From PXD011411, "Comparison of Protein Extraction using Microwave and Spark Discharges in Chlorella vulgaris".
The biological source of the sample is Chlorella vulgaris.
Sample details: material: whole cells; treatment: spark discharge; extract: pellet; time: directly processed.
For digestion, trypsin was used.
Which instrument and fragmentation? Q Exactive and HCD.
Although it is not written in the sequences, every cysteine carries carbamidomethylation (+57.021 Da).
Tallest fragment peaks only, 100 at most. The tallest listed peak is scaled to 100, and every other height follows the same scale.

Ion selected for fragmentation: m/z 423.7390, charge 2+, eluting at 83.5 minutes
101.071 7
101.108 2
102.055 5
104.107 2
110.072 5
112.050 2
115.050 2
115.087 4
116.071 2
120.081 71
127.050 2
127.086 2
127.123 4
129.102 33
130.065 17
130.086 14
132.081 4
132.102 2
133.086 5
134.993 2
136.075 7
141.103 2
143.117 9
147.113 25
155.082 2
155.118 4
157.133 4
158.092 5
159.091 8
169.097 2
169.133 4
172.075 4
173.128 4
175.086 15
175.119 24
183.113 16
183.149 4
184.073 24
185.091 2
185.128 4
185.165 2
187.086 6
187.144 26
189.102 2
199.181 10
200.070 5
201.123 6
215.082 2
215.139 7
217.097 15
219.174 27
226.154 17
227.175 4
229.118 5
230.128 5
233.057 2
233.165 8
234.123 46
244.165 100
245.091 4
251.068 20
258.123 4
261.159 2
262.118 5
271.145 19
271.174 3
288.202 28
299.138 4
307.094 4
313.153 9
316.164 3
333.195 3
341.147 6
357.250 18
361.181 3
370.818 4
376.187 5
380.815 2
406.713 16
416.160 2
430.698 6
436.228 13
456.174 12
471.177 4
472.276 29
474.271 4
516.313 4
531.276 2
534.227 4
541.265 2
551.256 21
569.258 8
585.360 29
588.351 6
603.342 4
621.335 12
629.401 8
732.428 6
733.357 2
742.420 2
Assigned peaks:
- 147.113: y1+ +K
- 244.165: y2+ +P
- 357.250: y3+ +L
- 472.276: y4+ +D
- 585.360: y5+ +L
- 732.428: y6+ +F
- 262.118: b2+ +NF
- 129.102: y1-H2O+
- 130.086: y1-NH3+
- 226.154: y2-H2O+
- 245.091: b2-NH3+
- 234.123: a2+
- 376.187: int. FLD
- 101.108: immonium K
- 120.081: immonium F
Matches:
* NFLDLPK [99%]
Modifications: none
Chemical formula: C40H63N9O11
Intensity explained: 41%
Bond coverage: 6 of 6
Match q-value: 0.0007